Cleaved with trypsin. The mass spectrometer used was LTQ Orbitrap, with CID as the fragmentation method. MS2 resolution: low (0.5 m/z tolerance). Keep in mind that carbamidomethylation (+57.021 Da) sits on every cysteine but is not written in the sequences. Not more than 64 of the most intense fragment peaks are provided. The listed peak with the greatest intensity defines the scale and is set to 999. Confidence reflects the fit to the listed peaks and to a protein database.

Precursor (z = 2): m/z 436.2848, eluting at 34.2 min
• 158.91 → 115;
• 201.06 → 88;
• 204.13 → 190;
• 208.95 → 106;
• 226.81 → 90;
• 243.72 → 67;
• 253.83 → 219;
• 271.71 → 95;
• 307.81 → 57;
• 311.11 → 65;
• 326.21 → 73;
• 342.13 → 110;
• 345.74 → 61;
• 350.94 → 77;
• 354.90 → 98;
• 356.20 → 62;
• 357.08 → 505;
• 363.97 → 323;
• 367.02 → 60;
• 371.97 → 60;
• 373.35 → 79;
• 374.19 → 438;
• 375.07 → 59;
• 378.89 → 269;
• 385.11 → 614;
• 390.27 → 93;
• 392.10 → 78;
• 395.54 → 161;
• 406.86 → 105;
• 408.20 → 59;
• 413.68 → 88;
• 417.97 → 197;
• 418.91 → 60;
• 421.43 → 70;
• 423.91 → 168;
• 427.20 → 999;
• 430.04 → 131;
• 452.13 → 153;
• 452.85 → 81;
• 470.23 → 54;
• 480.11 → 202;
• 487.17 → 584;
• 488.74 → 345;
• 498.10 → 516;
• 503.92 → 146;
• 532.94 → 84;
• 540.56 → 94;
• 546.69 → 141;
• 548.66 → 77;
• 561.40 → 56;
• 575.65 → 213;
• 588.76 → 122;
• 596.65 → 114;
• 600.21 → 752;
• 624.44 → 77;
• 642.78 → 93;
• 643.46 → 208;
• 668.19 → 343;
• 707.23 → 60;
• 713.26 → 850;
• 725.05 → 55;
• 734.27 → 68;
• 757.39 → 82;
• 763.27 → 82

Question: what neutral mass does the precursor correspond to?
Computed: 870.555 Da. Method: (m/z − 1.00728) × 2.

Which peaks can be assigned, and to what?
204.13 [y2] | 374.19 [y4] | 487.17 [y5] | 600.21 [y6] | 713.26 [y7] | 158.91 [b2] | 385.11 [b4] | 498.10 [b5] | 668.19 [b7] | 367.02 [b4-H2O] | 480.11 [b5-H2O] | 707.23 [b8-H2O] | 427.20 [precursor-H2O^2] | 375.07 [y4 M+1]

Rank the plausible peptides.
ASILLGLGK [confident]